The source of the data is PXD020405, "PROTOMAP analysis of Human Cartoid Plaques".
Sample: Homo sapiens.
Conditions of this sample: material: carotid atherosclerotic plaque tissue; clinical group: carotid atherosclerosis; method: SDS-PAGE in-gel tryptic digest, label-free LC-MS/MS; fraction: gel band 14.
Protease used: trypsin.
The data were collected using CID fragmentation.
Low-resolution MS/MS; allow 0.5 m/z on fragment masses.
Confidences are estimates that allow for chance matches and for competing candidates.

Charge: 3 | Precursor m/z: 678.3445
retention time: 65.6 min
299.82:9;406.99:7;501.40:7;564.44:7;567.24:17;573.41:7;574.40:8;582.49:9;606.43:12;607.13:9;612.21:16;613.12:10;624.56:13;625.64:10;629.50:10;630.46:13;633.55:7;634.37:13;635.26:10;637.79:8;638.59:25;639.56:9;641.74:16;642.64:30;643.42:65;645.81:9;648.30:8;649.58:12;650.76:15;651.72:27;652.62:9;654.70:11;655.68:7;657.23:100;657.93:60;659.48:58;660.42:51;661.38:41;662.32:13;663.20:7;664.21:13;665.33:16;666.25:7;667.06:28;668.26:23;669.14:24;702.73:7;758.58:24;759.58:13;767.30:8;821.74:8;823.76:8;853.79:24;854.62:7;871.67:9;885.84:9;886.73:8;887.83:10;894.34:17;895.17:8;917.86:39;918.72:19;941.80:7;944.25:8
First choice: AQKD(cam)EEKM(ox)EIQEIQLK - possible; or AQKDE(cam)EKM(ox)EIQEIQLK - unlikely
Measured neutral mass: 2032.012 Da
Fragment annotation for the leading candidate:
299.82:9 [?];406.99:7 [?];501.40:7 [y4];564.44:7 [?];567.24:17 [?];573.41:7 [?];574.40:8 [y9++];582.49:9 [?];606.43:12 [?];607.13:9 [?];612.21:16 [?];613.12:10 [?];624.56:13 [?];625.64:10 [?];629.50:10 [?];630.46:13 [y5];633.55:7 [?];634.37:13 [?];635.26:10 [?];637.79:8 [?];638.59:25 [b10++ or y10++];639.56:9 [?];641.74:16 [?];642.64:30 [?];643.42:65 [?];645.81:9 [?];648.30:8 [?];649.58:12 [?];650.76:15 [?];651.72:27 [?];652.62:9 [?];654.70:11 [?];655.68:7 [?];657.23:100 [?];657.93:60 [?];659.48:58 [?];660.42:51 [?];661.38:41 [?];662.32:13 [?];663.20:7 [?];664.21:13 [?];665.33:16 [?];666.25:7 [?];667.06:28 [?];668.26:23 [?];669.14:24 [?];702.73:7 [?];758.58:24 [y6 or b6];759.58:13 [?];767.30:8 [?];821.74:8 [?];823.76:8 [b13++];853.79:24 [y13++];854.62:7 [?];871.67:9 [y7];885.84:9 [?];886.73:8 [?];887.83:10 [b14++];894.34:17 [?];895.17:8 [?];917.86:39 [y14++];918.72:19 [?];941.80:7 [?];944.25:8 [b15++]